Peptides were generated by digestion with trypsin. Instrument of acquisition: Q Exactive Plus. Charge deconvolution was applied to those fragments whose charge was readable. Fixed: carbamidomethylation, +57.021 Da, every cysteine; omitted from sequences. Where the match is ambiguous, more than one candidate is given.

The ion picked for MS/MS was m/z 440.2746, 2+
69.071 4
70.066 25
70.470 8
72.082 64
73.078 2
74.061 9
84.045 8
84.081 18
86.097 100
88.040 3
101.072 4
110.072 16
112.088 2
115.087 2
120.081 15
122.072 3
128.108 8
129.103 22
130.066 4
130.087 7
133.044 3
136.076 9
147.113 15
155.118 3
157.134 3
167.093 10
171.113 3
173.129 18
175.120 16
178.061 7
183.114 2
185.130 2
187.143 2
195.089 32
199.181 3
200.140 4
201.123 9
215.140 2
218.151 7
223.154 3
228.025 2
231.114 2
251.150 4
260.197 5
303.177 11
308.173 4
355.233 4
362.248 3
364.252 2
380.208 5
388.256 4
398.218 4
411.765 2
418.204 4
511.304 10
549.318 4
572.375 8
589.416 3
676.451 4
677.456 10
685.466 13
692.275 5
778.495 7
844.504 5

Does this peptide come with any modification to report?
The answer is no.

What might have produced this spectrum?
GHLALGLAK
Match confidence: confident
Other contenders: nothing close

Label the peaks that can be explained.
147.113: y1, 218.151: y2, 388.256: y4, 572.375: y6, 685.466: y7, 411.765: y8^2, 195.089: b2, 308.173: b3, 549.318: b6, 129.103: y1-H2O, 130.087: y1-NH3, 200.140: y2-H2O, 201.123: y2-NH3, 167.093: a2, 355.233: int LALG, 84.081: imm K-NH3, 86.097: imm L/I, 110.072: imm H

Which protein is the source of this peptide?
2-succinyl-5-enolpyruvyl-6-hydroxy-3-cyclohexene-1-carboxylate synthase (menD, A0AAW6NUI3), residues 59 to 67 (shared; other genes: 1).

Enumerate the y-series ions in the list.
y1, y2, y4, y6, y7 and y8.

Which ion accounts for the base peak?
The ion imm L/I gives the peak at m/z 86.097; it corresponds to the immonium ion of leucine or isoleucine.

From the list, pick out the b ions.
b2, b3 and b6.